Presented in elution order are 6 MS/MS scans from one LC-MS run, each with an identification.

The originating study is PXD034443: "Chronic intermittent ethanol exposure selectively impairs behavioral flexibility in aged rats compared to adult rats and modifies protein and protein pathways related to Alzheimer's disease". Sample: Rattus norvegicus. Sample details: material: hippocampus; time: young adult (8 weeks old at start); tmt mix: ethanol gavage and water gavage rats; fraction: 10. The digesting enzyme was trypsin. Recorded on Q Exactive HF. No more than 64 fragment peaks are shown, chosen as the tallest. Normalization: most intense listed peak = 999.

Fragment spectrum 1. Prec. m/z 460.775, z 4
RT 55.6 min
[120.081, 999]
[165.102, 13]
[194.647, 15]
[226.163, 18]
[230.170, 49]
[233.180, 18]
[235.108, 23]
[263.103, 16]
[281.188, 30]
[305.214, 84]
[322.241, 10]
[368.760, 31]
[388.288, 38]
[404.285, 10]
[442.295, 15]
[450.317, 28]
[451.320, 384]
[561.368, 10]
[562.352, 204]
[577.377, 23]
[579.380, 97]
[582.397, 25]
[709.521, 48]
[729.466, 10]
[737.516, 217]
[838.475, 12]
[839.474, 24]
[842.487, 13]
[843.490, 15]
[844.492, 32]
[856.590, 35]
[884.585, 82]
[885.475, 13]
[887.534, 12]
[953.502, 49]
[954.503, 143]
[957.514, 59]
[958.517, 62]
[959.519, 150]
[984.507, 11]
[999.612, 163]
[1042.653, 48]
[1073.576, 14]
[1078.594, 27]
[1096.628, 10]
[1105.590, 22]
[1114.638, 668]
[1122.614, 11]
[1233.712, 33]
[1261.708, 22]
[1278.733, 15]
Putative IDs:
1. [TMTpro]-K[TMTpro]FDDFQK[TMTpro] (0.99)
Molecular formula: C67[13C]21H137N13[15N]6O22 | Calculated monoisotopic mass: 1839.0712 Da
Annotated peaks: 120.081 Imm-F, 1114.638 b4+, 451.320 y1+, 737.516 b1+, 562.352 y2-NH3+, 999.612 b3+, 579.380 y2+, 305.214 tag ion, 884.585 b2+, 709.521 a1+, 856.590 a2+, 1233.712 a5+, 235.108 internal-FD-CO, 1261.708 b5+, 226.163 y1++, 263.103 internal-FD, 1096.628 b4-H2O+, 561.368 y2-H2O+

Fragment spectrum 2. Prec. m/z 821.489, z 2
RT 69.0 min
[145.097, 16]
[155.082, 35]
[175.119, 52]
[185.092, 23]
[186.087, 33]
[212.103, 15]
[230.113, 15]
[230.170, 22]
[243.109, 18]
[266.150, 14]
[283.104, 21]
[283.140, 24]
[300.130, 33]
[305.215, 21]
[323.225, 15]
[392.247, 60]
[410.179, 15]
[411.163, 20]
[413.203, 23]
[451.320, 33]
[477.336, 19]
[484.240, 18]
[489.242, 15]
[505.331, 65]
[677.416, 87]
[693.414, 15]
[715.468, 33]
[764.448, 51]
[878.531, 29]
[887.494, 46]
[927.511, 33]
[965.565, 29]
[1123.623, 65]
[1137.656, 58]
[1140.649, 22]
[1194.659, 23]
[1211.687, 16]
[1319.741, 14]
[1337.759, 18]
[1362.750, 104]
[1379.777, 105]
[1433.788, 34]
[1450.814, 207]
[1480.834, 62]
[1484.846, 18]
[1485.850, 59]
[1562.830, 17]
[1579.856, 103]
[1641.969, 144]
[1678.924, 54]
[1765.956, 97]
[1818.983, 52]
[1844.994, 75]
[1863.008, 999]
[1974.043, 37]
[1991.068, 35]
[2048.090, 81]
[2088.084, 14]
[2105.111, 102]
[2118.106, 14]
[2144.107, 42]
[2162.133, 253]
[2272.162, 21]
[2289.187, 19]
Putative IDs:
1. [TMTpro]-SLPIYSPEK[TMTpro] (0.90)
Molecular formula: C64[13C]14H126N12[15N]4O21 | Calculated monoisotopic mass: 1640.9635 Da | Taxon: Rattus norvegicus
Annotated peaks: 1641.969 precursor+, 677.416 y3+, 505.331 b2+, 392.247 b1+, 1137.656 y7+, 764.448 y4+, 927.511 y5+, 451.320 y1+, 715.468 b4+, 965.565 b6+, 878.531 b5+, 305.215 tag ion, 477.336 a2+

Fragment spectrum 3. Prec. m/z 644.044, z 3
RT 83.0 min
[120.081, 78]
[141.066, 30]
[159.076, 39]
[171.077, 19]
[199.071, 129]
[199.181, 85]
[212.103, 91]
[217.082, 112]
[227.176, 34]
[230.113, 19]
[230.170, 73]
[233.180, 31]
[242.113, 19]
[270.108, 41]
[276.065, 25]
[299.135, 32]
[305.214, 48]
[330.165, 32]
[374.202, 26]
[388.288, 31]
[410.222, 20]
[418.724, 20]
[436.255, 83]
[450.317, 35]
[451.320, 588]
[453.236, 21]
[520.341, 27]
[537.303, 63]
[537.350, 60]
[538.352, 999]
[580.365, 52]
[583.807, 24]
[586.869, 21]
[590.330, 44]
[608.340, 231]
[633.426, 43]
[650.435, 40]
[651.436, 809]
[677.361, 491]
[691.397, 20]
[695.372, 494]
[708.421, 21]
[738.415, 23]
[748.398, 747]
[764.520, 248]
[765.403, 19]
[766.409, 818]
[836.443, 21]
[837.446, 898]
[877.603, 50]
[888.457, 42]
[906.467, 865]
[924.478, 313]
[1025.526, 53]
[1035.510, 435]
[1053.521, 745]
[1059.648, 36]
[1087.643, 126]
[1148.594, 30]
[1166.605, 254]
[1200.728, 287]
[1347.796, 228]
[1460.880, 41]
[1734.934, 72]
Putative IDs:
1. [TMTpro]-MTASAASELILSK[TMTpro] (0.99)
Molecular formula: C72[13C]14H150N16[15N]4O26S | Calculated monoisotopic mass: 1929.1102 Da | Taxon: Rattus norvegicus
Annotated peaks: 538.352 y2+, 837.446 b6+, 906.467 b7-H2O+, 766.409 b5+, 651.436 y3+, 748.398 b5-H2O+, 1053.521 b8+, 451.320 y1+, 695.372 b4+, 677.361 b4-H2O+, 1035.510 b8-H2O+, 924.478 b7+, 1166.605 b9+, 764.520 y4+, 608.340 b3+, 199.071 internal-SE-H2O, 217.082 internal-SE, 212.103 internal-ASA-H2O, 199.181 internal-LI-CO, 436.255 b1+, 537.303 b2+, 1025.526 a8+, 877.603 y5+, 305.214 tag ion, 590.330 b3-H2O+, 633.426 y3-H2O+, 159.076 internal-AS, 227.176 internal-LI, 330.165 internal-SEL, 1148.594 b9-H2O+, 141.066 internal-AS-H2O, 520.341 y2-H2O+, 738.415 a5+, 230.113 internal-ASA

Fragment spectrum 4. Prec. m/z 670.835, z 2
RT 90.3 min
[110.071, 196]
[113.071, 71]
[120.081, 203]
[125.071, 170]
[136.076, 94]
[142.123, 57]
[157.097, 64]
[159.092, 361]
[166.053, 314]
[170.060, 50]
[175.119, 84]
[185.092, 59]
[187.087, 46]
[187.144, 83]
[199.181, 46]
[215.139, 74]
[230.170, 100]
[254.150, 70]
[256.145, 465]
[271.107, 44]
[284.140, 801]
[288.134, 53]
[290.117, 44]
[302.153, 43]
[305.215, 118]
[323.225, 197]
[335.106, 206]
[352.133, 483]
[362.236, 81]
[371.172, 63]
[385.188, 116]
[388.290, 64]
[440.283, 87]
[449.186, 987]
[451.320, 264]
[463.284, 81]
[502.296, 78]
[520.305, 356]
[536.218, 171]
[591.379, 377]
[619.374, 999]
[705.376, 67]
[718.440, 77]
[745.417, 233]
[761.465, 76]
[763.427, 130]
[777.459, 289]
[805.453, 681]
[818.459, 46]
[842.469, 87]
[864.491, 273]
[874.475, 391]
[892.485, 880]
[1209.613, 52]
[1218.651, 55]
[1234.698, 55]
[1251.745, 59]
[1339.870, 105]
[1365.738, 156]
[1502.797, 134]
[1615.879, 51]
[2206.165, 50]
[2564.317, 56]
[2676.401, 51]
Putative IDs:
1. [TMTpro]-GTGVWSPWM[Oxidation] (0.99)
Molecular formula: C56[13C]7H90N12[15N]2O16S | Calculated monoisotopic mass: 1339.6555 Da | Taxon: Rattus norvegicus
Annotated peaks: 619.374 b4+, 449.186 y3+, 892.485 b6+, 284.140 internal-PW, 805.453 b5+, 352.133 y2+, 256.145 internal-PW-CO, 874.475 b6-H2O+, 591.379 a4+, 159.092 Imm-W, 520.305 b3+, 166.053 y1+, 777.459 a5+, 864.491 a6+, 536.218 y4+, 305.215 tag ion, 385.188 y3-CH4SO+, 463.284 b2+, 362.236 b1+, 502.296 b3-H2O+, 157.097 internal-GV, 371.172 internal-WSP, 185.092 internal-SP, 288.134 y2-CH4SO+

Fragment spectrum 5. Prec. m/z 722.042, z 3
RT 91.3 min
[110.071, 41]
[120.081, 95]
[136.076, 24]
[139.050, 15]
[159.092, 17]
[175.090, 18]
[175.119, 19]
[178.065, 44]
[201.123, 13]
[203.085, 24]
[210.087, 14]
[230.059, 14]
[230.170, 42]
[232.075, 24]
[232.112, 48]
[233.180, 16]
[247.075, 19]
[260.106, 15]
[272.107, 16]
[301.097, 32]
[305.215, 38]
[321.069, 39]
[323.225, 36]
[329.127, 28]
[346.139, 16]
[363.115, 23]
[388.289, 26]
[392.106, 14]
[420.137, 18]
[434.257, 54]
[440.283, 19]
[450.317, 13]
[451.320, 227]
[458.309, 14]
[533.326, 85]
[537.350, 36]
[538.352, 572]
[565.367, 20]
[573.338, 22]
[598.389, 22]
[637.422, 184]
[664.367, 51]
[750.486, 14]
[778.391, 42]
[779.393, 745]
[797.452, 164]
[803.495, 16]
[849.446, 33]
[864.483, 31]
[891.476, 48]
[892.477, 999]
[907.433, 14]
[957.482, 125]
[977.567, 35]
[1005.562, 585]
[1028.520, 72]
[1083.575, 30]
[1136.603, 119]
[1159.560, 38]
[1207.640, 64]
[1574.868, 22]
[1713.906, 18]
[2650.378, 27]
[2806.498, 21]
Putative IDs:
1. [TMTpro]-EVMDLIMAC[Carbamidomethyl]C[Carbamidomethyl]VSK[TMTpro] (0.99)
Molecular formula: C79[13C]14H160N18[15N]4O27S4 | Calculated monoisotopic mass: 2163.1057 Da | Taxon: Rattus norvegicus
Annotated peaks: 892.477 b5+, 779.393 b4+, 1005.562 b6+, 538.352 y2+, 451.320 y1+, 637.422 y3+, 797.452 y4+, 957.482 y5+, 1136.603 b7+, 533.326 b2+, 1028.520 y6+, 1207.640 b8+, 434.257 b1+, 664.367 b3+, 232.112 internal-C[Carbamidomethyl]V-CO, 321.069 internal-C[Carbamidomethyl]C[Carbamidomethyl], 305.215 tag ion, 1159.560 y7+, 977.567 a6+, 864.483 a5+, 232.075 internal-AC[Carbamidomethyl], 203.085 internal-MA, 363.115 internal-MAC[Carbamidomethyl], 247.075 internal-MD, 175.090 internal-MA-CO, 420.137 internal-C[Carbamidomethyl]C[Carbamidomethyl]V, 260.106 internal-C[Carbamidomethyl]V, 392.106 internal-AC[Carbamidomethyl]C[Carbamidomethyl]

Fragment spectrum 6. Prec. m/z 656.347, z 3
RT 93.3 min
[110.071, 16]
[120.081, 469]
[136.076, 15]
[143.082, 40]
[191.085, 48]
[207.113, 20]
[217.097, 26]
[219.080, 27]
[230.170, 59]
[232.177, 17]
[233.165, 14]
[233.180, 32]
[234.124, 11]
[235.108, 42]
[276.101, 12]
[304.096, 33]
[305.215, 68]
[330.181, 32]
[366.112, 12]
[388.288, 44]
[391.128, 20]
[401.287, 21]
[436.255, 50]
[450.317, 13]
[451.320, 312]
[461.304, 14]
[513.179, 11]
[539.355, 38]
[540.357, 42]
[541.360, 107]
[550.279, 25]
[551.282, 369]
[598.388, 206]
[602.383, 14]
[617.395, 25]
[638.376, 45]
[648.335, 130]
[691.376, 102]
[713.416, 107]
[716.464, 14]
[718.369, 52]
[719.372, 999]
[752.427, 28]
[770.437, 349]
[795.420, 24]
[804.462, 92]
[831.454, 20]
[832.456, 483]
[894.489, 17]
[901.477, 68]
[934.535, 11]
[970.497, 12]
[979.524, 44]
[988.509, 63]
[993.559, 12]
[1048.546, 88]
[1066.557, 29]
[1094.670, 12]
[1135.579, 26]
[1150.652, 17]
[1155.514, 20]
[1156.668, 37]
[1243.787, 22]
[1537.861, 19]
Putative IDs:
1. [TMTpro]-MDPAIFSMGDFK[TMTpro] (0.99)
Molecular formula: C77[13C]14H141N15[15N]4O24S2 | Calculated monoisotopic mass: 1966.0189 Da
Annotated peaks: 719.372 b4+, 832.456 b5+, 120.081 Imm-F, 551.282 b2+, 770.437 y4+, 451.320 y1+, 598.388 y2+, 648.335 b3+, 713.416 y3+, 691.376 a4+, 804.462 a5+, 1048.546 b7-H2O+, 305.215 tag ion, 901.477 y5+, 988.509 y6+, 436.255 b1+, 191.085 internal-SM-CO, 979.524 b6+, 235.108 internal-FS, 304.096 internal-MGD, 1066.557 b7+, 752.427 y4-H2O+, 219.080 internal-SM, 217.097 internal-FS-H2O, 1135.579 y7+, 207.113 internal-FS-CO, 391.128 internal-SMGD, 276.101 internal-SMG, 970.497 y6-H2O+